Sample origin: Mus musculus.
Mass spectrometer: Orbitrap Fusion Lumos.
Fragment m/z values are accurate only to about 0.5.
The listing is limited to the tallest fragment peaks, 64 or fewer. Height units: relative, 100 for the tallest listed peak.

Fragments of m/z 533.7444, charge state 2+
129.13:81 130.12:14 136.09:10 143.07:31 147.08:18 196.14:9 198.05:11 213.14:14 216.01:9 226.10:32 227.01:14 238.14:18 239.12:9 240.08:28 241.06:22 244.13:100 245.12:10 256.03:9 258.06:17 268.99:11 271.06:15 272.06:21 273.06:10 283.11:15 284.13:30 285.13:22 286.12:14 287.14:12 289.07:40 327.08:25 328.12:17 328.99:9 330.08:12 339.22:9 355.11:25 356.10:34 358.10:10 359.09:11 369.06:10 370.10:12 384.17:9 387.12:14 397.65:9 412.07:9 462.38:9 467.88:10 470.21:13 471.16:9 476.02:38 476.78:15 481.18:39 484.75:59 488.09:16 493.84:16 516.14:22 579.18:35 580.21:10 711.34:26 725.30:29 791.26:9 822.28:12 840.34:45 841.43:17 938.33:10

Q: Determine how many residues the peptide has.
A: 9 residues long.

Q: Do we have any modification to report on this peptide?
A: Yes (phosphorylation on T6).

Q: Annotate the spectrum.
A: y1 = 147.08, y8 = 938.33, b2 = 226.10, b3 = 327.08, b4 = 384.17, b5 = 481.18, b7 = 791.26, y1-H2O = 129.13, y2-H2O = 258.06, y4-H3PO4 = 488.09, y8-H3PO4 = 840.34, b8-H3PO4 = 822.28, a2 = 198.05, precursor-H3PO4++ = 484.75

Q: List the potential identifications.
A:
- KPTGPT(ph)EEK, highly likely, 95%

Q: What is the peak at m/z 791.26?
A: m/z 791.26, ion b7, the first 7 residues (KPTGPTE), charge 1+.